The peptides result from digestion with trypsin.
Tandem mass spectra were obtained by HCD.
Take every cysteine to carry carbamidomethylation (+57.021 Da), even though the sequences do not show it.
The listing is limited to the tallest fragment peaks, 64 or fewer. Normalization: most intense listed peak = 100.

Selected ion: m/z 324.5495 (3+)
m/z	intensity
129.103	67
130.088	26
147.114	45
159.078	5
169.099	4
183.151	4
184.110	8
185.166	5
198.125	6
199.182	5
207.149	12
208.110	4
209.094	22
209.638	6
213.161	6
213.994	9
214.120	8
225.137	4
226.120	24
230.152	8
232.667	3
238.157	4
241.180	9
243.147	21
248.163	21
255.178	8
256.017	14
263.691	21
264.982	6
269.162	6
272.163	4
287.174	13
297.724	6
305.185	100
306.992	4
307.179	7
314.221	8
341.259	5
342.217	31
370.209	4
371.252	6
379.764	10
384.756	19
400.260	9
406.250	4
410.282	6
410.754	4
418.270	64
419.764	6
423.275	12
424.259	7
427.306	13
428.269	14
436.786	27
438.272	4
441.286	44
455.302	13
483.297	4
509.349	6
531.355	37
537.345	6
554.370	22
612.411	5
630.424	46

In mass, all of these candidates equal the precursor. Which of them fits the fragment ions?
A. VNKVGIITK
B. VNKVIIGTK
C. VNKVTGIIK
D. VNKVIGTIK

B. Matched b and y ions: 9 for A, 13 for B, 8 for C and 11 for D.

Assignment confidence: very strong, 99%
Explained peaks: {"305.185": "y3", "129.103": "y1-H2O", "418.270": "y4", "630.424": "y6", "147.114": "y1", "441.286": "b4", "531.355": "y5", "342.217": "b3", "436.786": "y8^2+", "130.088": "y1-NH3", "554.370": "b5", "243.147": "int(NK)", "248.163": "y2", "428.269": "y8-NH3^2+", "287.174": "y3-H2O", "455.302": "int(NKVI)", "423.275": "b4-H2O", "379.764": "y7^2+", "400.260": "y4-H2O", "214.120": "b2", "230.152": "y2-H2O", "314.221": "a3", "424.259": "b4-NH3", "371.252": "y7-NH3^2+", "209.638": "y4^2+", "213.161": "int(VI)", "537.345": "b5-NH3", "159.078": "int(GT)", "185.166": "int(VI-CO)", "612.411": "y6-H2O", "341.259": "int(KVI)", "272.163": "int(IGT)"}